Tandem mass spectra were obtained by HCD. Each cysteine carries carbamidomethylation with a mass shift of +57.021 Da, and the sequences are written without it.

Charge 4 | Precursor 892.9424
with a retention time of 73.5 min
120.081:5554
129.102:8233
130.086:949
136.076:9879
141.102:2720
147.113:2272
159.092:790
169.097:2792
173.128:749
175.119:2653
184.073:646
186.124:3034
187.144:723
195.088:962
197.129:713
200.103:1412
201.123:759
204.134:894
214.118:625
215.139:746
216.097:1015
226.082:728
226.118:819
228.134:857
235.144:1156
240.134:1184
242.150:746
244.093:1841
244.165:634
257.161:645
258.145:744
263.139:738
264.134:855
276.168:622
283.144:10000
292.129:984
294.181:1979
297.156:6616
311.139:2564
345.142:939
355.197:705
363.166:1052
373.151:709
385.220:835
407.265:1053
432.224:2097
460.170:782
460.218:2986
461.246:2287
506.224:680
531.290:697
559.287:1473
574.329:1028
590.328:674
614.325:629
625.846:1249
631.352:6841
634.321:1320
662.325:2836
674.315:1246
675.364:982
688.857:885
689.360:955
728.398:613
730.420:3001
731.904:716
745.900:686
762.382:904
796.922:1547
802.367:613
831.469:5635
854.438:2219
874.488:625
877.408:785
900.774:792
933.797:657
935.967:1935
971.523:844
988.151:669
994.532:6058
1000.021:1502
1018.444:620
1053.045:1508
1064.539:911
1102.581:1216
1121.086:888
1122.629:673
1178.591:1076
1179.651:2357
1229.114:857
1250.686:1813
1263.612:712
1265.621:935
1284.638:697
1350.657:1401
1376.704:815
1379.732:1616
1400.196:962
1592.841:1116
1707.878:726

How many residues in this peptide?
31 residues.

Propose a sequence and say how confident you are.
YFPAQYVDQTDLEKYN(+0.98)NVEAGKYTVGLGQTR (very high)

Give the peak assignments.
{"y1": 175.119, "y2": 276.168, "y4": 461.246, "y5": 574.329, "y6": 631.352, "y7": 730.420, "y8": 831.469, "y9": 994.532, "y10": 1122.629, "y11": 1179.651, "y11++": 590.328, "y12": 1250.686, "y12++": 625.846, "y13": 1379.732, "y15": 1592.841, "y15++": 796.922, "y16": 1707.878, "y16++": 854.438, "y17++": 935.967, "y18++": 1000.021, "y19++": 1064.539, "y20++": 1121.086, "y21++": 1178.591, "y22++": 1229.114, "y24++": 1350.657, "y24+++": 900.774, "y25++": 1400.196, "y25+++": 933.797, "y26+++": 988.151, "b2": 311.139, "y6-NH3": 614.325, "y23-NH3++": 1284.638, "a2": 283.144, "int PA-CO": 141.102, "int PA": 169.097, "int TV-CO": 173.128, "int GK": 186.124, "int AQ": 200.103, "int TV": 201.123, "int NV": 214.118, "int DQ-CO": 216.097, "int GLG": 228.134, "int YV-CO": 235.144, "int EK-H2O": 240.134, "int DQ": 244.093, "int AGK": 257.161, "int EK": 258.145, "int YV": 263.139, "int QY-CO": 264.134, "int QY": 292.129, "int PAQ": 297.156, "int DQT": 345.142, "int AQY": 363.166, "int DQTD": 460.170, "int PAQY": 460.218, "int QYVD": 506.224, "int PAQYV": 559.287, "int PAQYVD": 674.315, "imm(F)": 120.081, "imm(Y)": 136.076}

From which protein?
Hydroxymethylglutaryl-CoA synthase, mitochondrial (HMGCS2, P54868), residues 62 to 92.

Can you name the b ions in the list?
b2.